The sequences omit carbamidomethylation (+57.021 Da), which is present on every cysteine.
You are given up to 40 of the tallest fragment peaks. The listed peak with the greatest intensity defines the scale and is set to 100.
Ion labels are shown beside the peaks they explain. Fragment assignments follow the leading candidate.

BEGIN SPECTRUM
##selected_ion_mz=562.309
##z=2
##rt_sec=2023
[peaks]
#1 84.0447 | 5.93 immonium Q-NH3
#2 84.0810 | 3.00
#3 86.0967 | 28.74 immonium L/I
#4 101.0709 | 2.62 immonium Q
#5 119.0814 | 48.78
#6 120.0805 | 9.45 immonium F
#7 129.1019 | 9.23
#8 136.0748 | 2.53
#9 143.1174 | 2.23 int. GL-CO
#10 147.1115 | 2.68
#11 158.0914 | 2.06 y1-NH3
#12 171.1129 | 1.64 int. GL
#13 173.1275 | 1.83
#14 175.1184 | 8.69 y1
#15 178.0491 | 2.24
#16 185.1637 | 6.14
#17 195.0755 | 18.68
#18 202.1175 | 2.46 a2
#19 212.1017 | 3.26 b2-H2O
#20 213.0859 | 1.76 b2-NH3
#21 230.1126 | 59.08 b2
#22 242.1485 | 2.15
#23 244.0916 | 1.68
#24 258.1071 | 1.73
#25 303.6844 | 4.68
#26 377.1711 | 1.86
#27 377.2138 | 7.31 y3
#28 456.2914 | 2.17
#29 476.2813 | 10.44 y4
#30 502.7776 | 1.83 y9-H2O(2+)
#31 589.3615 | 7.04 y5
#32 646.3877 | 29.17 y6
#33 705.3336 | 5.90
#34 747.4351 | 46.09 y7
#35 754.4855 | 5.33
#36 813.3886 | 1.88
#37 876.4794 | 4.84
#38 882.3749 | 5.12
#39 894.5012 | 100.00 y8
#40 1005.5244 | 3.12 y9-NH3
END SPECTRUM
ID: TQFTGLVTTR
Confidence: 99%
Modifications: none; Theoretical neutral mass: 1122.6033 Da; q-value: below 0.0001; Observed mass: 1122.603 Da; Order not fixed by the main ion series: T1-Q2

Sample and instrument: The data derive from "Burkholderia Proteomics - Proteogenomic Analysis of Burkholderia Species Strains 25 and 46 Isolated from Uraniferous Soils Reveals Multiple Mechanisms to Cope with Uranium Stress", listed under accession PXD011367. Taxon: Burkholderia sp. H5.7(2011). Sample details: strain: SRS-46; genome: SAMN08567954; material: cells; treatment: untreated (no uranium); dose: 0 µM uranium; time: 1 day; medium: 4 M medium with 0.04% yeast extract. Proteins were cut into peptides with trypsin. MS/MS acquired on Q Exactive.